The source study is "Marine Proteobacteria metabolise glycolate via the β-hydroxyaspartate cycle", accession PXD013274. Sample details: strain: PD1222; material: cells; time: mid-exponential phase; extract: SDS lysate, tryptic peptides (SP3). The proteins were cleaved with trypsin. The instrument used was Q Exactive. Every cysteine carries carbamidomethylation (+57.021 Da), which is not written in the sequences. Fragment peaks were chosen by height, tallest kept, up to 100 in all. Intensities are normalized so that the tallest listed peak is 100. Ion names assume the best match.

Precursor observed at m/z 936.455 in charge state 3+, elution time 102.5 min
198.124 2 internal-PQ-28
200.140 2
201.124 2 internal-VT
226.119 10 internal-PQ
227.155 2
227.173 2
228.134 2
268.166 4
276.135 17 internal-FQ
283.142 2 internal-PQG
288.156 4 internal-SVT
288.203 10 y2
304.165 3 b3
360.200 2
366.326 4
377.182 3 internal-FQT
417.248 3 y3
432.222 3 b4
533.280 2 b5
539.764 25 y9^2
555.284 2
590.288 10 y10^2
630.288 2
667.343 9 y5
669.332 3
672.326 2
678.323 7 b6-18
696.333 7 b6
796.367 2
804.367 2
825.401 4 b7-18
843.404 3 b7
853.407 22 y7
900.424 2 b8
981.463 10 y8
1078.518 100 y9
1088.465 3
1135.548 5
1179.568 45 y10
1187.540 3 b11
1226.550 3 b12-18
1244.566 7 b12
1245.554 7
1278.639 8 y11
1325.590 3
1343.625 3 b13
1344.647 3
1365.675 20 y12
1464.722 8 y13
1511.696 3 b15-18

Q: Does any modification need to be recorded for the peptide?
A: No, none to report.

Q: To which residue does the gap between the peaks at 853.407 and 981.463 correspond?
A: The match is glutamine (Q): gap 128.056, residue mass 128.059.

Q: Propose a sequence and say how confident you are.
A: GVFQTYFGGTEGVVSVTPQGESYELR, probability 99%

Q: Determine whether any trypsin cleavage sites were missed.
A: Zero missed sites.

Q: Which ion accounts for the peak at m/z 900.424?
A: The peak at m/z 900.424 is the ion b8, which here means the first 8 residues (GVFQTYFG), charge 1+.